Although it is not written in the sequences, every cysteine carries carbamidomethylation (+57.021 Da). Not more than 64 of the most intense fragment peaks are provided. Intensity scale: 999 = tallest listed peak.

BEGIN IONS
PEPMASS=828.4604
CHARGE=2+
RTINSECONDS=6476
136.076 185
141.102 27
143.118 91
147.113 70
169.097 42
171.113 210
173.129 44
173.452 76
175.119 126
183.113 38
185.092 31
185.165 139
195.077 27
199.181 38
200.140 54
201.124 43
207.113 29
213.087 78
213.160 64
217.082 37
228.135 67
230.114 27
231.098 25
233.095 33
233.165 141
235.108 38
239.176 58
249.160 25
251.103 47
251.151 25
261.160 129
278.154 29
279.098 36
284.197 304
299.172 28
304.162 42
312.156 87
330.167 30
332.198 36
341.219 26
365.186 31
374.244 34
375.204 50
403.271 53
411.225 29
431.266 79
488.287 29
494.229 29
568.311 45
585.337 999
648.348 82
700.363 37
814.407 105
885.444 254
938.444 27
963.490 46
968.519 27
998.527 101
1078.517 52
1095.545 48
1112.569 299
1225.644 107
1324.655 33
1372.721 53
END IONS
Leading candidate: AVLFINLANDPAIER
Reliability: near certain
Elemental formula: C75H122N20O22; Theoretical neutral mass: 1654.9043 Da; Backbone bonds with an ion: 12 of 14; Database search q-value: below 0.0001; Protein's organism: Fusobacterium nucleatum; Measured neutral mass: 1654.906 Da
Peak identities: int(PA-CO) = 141.102, a2 = 143.118, int(PA) = 169.097, b2 = 171.113, y1 = 175.119, int(DP-CO) = 185.092, int(VL-CO) = 185.165, int(IN-CO) = 200.140, int(DP) = 213.087, int(VL) = 213.160, int(IN) = 228.135, int(LF-CO) = 233.165, int(LF) = 261.160, b3 = 284.197, int(NLA) = 299.172, y2 = 304.162, int(INL) = 341.219, int(LFI) = 374.244, int(FIN) = 375.204, a4 = 403.271, int(PAIE) = 411.225, b4 = 431.266, y4 = 488.287, y5-NH3 = 568.311, y5 = 585.337, y6 = 700.363, y7 = 814.407, y8 = 885.444, y9 = 998.527, y10-NH3 = 1095.545, y10 = 1112.569, y12 = 1372.721

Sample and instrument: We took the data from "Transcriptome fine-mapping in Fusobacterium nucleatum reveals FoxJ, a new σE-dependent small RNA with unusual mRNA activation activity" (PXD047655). Source organism: Fusobacterium nucleatum subsp. nucleatum ATCC 23726. Recorded for this sample: strain: ATCC 23726; material: cells; genome: NZ_CP028109.1. Enzymatic digestion was performed using trypsin. Data were collected with HCD fragmentation on Orbitrap Fusion.